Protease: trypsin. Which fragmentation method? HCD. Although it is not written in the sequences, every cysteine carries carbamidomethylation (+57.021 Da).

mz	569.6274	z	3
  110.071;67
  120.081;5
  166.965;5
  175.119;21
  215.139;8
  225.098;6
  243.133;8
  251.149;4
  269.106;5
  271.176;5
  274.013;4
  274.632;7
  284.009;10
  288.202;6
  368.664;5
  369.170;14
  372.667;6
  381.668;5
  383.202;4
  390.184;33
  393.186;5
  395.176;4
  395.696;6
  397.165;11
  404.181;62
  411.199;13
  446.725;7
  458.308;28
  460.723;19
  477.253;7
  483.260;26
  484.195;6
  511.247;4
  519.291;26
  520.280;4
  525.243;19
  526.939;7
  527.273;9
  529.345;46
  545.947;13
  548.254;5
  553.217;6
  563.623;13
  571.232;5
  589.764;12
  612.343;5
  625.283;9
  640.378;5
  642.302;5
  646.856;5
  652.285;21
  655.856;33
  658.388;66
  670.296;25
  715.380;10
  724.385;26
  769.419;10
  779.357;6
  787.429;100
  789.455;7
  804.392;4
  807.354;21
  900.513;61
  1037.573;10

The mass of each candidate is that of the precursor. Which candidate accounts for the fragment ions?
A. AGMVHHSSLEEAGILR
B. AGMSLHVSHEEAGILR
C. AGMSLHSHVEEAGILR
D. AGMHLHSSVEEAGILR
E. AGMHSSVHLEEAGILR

E, that is, AGMHSSVHLEEAGILR. b and y ion matches: 14 for A, 11 for B, 11 for C, 13 for D and 22 for E.

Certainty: 0.99
Peak annotations: 175.119 y1+ +R | 288.202 y2+ +L | 458.308 y4+ +GI | 529.345 y5+ +A | 658.388 y6+ +E | 787.429 y7+ +E | 900.513 y8+ +L | 1037.573 y9+ +H | 519.291 y9++ | 612.343 y11++ +SV | 655.856 y12++ +S | 724.385 y13++ +H | 483.260 y13+++ | 526.939 y14+++ +M | 545.947 y15+++ +G | 397.165 b4+ | 484.195 b5+ +S | 571.232 b6+ +S | 670.296 b7+ +V | 807.354 b8+ +H | 404.181 b8++ | 460.723 b9++ +L | 525.243 b10++ +E | 589.764 b11++ +E | 625.283 b12++ +A | 271.176 y2-NH3+ | 640.378 y6-H2O+ | 769.419 y7-H2O+ | 646.856 y12-H2O++ | 715.380 y13-H2O++ | 553.217 b6-H2O+ | 652.285 b7-H2O+ | 395.176 b8-H2O++ | 369.170 a4+ | 642.302 a7+ | 779.357 a8+ | 563.623 precursor-H2O+++ | 215.139 int(LE-CO) | 225.098 int(HS) | 243.133 int(LE) | 251.149 int(HL) | 269.106 int(MH) | 411.199 int(HSSV) | 110.071 immonium H | 527.273 y14+++ isotope